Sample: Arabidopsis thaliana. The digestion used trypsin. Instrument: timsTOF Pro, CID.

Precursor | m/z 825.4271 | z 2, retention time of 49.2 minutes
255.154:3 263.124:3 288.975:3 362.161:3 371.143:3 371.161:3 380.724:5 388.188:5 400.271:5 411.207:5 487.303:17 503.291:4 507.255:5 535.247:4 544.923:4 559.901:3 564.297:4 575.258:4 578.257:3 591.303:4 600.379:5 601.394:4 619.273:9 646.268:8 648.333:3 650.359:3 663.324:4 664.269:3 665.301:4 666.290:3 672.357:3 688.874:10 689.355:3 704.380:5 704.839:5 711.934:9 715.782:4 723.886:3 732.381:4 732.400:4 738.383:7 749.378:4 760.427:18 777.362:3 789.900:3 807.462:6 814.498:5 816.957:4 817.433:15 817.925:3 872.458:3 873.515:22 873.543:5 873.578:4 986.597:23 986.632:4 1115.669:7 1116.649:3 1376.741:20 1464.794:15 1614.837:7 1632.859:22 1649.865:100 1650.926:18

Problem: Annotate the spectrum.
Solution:
- y3, 400.271
- y4, 487.303
- y5, 600.379
- y6, 760.427
- y7, 873.515
- y8, 986.597
- y11, 1376.741
- y11 2+, 688.874
- y12 2+, 732.381
- b5, 664.269
- b6, 777.362
- b12 2+, 738.383
- y12-NH3 2+, 723.886
- b3-NH3, 371.143
- b5-H2O, 646.268
- precursor, 1649.865
- internal-FELL, 503.291

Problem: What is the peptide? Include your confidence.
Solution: WSNFELLC(+57.02)ISKPR (firm, 99%)